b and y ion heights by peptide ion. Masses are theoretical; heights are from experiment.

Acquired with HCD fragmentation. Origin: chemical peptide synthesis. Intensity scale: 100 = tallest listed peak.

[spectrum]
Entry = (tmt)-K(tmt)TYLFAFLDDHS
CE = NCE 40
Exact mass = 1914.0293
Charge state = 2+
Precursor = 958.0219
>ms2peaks
591.868: 100 <b6++>; 243.109: 64 <y2>; 587.428: 47 <b1>; 964.623: 47 <b4>
851.539: 43 <b3>; 1111.692: 34 <b5>; 688.476: 28 <b2>; 1182.729: 26 <b6>
358.136: 20 <y3>; 665.402: 20 <b7++>; 473.163: 13 <y4>; 1329.797: 12 <b7>
779.458: 11 <b9++>; 836.971: 7 <b10++>; 586.247: 6 <y5>; 1557.908: 6 <b9>
1672.935: 5 <b10>; 721.944: 4 <b8++>; 733.315: 4 <y6>; 1442.881: 4 <b8>
804.352: 2 <y7>

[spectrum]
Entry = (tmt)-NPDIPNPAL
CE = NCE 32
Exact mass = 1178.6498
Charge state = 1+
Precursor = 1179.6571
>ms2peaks
556.293: 100 <b3>; 669.377: 46 <b4>; 344.213: 27 <b1>; 300.192: 16 <y3>
511.287: 10 <y5>; 880.473: 10 <b6>; 441.266: 3 <b2>; 766.430: 3 <b5>
836.451: 3 <y8>; 624.372: 2 <y6>; 1048.562: 2 <b8>; 414.235: 1 <y4>

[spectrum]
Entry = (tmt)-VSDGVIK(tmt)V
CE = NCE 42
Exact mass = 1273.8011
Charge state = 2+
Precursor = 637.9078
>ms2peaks
531.298: 100 <b3>; 329.239: 69 <b1>; 475.344: 65 <y2>; 687.387: 63 <b5>
744.518: 49 <y5>; 946.577: 29 <y7>; 800.472: 27 <b6>; 416.271: 21 <b2>
588.319: 20 <b4>; 588.428: 20 <y3>; 579.368: 17 <b7++>; 859.545: 9 <y6>
687.497: 4 <y4>

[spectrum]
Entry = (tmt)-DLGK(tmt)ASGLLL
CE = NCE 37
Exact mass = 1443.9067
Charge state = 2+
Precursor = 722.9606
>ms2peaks
600.871: 100 <b8++>; 544.329: 58 <b7++>; 657.413: 54 <b9++>; 345.197: 30 <b1>
515.818: 19 <b6++>; 472.302: 12 <b5++>; 458.281: 9 <b2>; 245.186: 6 <y2>
1100.724: 6 <y9>; 515.303: 4 <b3>; 987.640: 4 <y8>; 502.324: 2 <y5>
943.598: 2 <b5>; 872.561: 1 <b4>; 1087.651: 1 <b7>; 1200.735: 1 <b8>

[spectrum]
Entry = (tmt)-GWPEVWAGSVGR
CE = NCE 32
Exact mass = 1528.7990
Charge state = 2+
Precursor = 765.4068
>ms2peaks
1057.542: 100 <y10>; 473.271: 69 <b2>; 287.192: 30 <b1>; 798.435: 23 <b5>
175.119: 22 <y1>; 699.366: 19 <b4>; 831.447: 16 <y8>; 1355.695: 11 <b11>
732.379: 10 <y7>; 984.514: 10 <b6>; 546.299: 9 <y6>; 1243.622: 9 <y11>
1055.551: 7 <b7>; 1199.605: 6 <b9>; 475.262: 5 <y5>; 960.490: 5 <y9>
232.140: 3 <y2>; 529.275: 3 <y10++>

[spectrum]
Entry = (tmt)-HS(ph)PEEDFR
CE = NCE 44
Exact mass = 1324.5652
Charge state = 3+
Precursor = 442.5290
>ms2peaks
322.187: 100 <y2>; 175.119: 32 <y1>; 367.229: 14 <b1>; 184.118: 12 <b1++>
566.257: 7 <y4>; 695.299: 5 <y5>; 437.214: 4 <y3>; 267.617: 1 <b2++>
792.352: 1 <y6>